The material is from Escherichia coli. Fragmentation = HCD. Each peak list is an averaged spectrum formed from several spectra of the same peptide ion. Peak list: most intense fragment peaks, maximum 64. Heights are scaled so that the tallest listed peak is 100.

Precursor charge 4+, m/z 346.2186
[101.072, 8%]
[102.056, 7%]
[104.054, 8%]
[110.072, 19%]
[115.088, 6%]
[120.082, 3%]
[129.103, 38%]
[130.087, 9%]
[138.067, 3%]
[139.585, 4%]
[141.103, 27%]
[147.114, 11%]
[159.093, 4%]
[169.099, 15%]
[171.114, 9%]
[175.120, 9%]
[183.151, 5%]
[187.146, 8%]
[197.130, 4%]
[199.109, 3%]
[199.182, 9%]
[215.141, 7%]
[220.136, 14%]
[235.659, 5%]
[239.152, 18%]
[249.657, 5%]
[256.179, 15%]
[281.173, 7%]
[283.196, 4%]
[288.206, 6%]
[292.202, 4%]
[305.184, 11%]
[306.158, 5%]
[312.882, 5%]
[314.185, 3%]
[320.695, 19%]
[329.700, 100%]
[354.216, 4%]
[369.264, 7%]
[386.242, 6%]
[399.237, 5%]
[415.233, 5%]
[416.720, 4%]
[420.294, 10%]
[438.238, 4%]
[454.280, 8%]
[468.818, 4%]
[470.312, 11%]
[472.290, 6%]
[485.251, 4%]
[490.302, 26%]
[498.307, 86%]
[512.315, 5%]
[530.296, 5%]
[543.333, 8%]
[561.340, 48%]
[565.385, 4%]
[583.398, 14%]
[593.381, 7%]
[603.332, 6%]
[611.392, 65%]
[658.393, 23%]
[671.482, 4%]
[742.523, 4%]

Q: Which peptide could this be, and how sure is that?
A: VRLEILPAGKGTK [high, 99%]

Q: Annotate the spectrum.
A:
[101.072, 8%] [?]
[102.056, 7%] [imm(E)]
[104.054, 8%] [?]
[110.072, 19%] [?]
[115.088, 6%] [?]
[120.082, 3%] [b2-NH3^2]
[129.103, 38%] [y1-H2O]
[130.087, 9%] [y1-NH3]
[138.067, 3%] [?]
[139.585, 4%] [?]
[141.103, 27%] [int PA-CO]
[147.114, 11%] [y1]
[159.093, 4%] [?]
[169.099, 15%] [int PA]
[171.114, 9%] [?]
[175.120, 9%] [?]
[183.151, 5%] [?]
[187.146, 8%] [?]
[197.130, 4%] [?]
[199.109, 3%] [?]
[199.182, 9%] [?]
[215.141, 7%] [?]
[220.136, 14%] [y7^3]
[235.659, 5%] [?]
[239.152, 18%] [b2-NH3]
[249.657, 5%] [b4^2]
[256.179, 15%] [b2]
[281.173, 7%] [y6^2]
[283.196, 4%] [?]
[288.206, 6%] [?]
[292.202, 4%] [?]
[305.184, 11%] [y3]
[306.158, 5%] [?]
[312.882, 5%] [?]
[314.185, 3%] [int AGKG]
[320.695, 19%] [y7-H2O^2]
[329.700, 100%] [y7^2]
[354.216, 4%] [int PAGK]
[369.264, 7%] [b3]
[386.242, 6%] [y8^2]
[399.237, 5%] [int RLE]
[415.233, 5%] [?]
[416.720, 4%] [?]
[420.294, 10%] [?]
[438.238, 4%] [?]
[454.280, 8%] [?]
[468.818, 4%] [?]
[470.312, 11%] [a4]
[472.290, 6%] [y5-H2O]
[485.251, 4%] [?]
[490.302, 26%] [y5]
[498.307, 86%] [b4]
[512.315, 5%] [int RLEI]
[530.296, 5%] [?]
[543.333, 8%] [y6-H2O]
[561.340, 48%] [y6]
[565.385, 4%] [?]
[583.398, 14%] [a5]
[593.381, 7%] [b5-H2O]
[603.332, 6%] [?]
[611.392, 65%] [b5]
[658.393, 23%] [y7]
[671.482, 4%] [?]
[742.523, 4%] [?]

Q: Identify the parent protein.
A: Tail-specific protease (prc, P23865), residues 315 to 327.